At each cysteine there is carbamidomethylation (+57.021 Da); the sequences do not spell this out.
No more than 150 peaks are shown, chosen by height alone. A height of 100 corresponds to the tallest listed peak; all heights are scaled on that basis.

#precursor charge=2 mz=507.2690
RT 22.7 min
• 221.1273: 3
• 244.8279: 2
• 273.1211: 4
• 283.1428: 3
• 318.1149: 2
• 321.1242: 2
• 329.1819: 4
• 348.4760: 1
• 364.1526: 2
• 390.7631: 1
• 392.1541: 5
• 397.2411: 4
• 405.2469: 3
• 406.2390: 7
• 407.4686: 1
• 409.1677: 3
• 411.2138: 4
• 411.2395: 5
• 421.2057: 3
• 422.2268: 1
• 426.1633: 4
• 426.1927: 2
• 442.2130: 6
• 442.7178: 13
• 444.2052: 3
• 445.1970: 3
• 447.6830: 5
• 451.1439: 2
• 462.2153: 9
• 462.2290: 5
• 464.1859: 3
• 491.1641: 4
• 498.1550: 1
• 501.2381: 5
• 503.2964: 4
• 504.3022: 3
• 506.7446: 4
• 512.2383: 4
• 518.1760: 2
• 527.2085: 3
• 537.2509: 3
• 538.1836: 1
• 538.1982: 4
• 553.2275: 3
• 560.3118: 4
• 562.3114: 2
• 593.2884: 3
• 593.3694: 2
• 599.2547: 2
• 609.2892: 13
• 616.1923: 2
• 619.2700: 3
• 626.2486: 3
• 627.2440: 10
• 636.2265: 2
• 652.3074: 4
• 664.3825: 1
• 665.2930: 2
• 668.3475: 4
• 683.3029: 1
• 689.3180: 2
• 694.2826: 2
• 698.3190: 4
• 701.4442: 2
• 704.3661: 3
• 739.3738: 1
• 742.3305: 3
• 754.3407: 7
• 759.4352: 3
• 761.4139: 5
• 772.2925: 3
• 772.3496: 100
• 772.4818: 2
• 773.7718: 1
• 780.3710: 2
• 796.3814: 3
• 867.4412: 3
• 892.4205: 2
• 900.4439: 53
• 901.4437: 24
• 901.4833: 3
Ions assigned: {"462.2153": "y4", "609.2892": "y5 +F", "772.3496": "y6 +Y", "900.4439": "y7 +K", "405.2469": "b3 +IKY", "796.3814": "b6 +FDE", "867.4412": "b7 +A", "329.1819": "y3-H2O", "444.2052": "y4-H2O", "445.1970": "y4-NH3", "754.3407": "y6-H2O", "442.2130": "y7-NH3++", "426.1633": "internal-YFD", "901.4437": "y7 iso1"}
ID: IKYFDEAK [confident]
PTMs: none
Calculated monoisotopic mass: 1012.5229 Da
Precursor mass error: +0.5 ppm
Explained intensity: 54%
From protein: Zinc metalloprotease (SAMN05444388_101779, A0A1M5HB67)
Location: 249-256
Species: Flavobacterium johnsoniae
Order taken from the database: D5-E6

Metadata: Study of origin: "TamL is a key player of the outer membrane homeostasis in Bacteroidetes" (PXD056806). The sample material stems from Flavobacterium johnsoniae. Conditions of this sample: medium: CYE medium. Cleavage enzyme: trypsin. The experiment used timsTOF Pro as its mass spectrometer.